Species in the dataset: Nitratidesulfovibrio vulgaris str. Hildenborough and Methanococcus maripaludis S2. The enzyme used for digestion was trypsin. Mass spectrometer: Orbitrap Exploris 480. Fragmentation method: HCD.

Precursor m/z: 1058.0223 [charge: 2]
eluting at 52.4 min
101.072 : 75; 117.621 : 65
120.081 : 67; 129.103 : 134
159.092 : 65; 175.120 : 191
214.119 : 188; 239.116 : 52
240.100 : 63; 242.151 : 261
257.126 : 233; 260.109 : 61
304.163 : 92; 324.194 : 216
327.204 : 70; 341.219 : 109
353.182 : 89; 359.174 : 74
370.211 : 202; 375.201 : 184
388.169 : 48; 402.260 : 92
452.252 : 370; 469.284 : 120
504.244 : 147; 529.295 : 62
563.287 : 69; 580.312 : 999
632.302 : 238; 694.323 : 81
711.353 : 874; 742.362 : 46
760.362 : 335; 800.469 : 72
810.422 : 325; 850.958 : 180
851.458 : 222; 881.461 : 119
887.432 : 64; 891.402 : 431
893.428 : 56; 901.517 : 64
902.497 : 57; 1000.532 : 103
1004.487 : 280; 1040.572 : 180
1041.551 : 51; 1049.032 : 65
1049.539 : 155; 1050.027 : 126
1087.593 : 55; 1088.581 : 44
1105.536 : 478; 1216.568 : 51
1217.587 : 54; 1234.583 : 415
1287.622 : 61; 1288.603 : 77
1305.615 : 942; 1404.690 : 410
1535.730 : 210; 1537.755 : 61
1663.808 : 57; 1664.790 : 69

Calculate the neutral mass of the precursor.
2114.030 Da, which is the difference m/z − 1.00728 multiplied by 2.

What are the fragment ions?
101.07 imm Q
175.12 y1
242.15 int LQ
257.13 int QQ
260.11 int QM
304.16 y2
324.19 b3
341.22 int VLQ
359.17 int QMV
370.21 int LQQ
375.20 y3
388.17 int QQM
452.25 b4
504.24 y4
563.29 b5-NH3
580.31 b5
632.30 y5
694.32 b6-NH3
711.35 b6
760.36 y6
810.42 b7
881.46 b8
891.40 y7
1004.49 y8
1105.54 y9
1216.57 y10-H2O
1234.58 y10
1305.62 y11
1404.69 y12
1535.73 y13

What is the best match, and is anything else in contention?
[Gln->pyro-Glu]-QVLQQMVAETLMQQEAER
Certainty: 0.99

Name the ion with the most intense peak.
The ion at m/z 580.312 is b5, corresponding to the first 5 residues (QVLQQ), charge 1+.

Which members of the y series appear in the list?
y1, y2, y3, y4, y5, y6, y7, y8, y9, y10, y11, y12 and y13.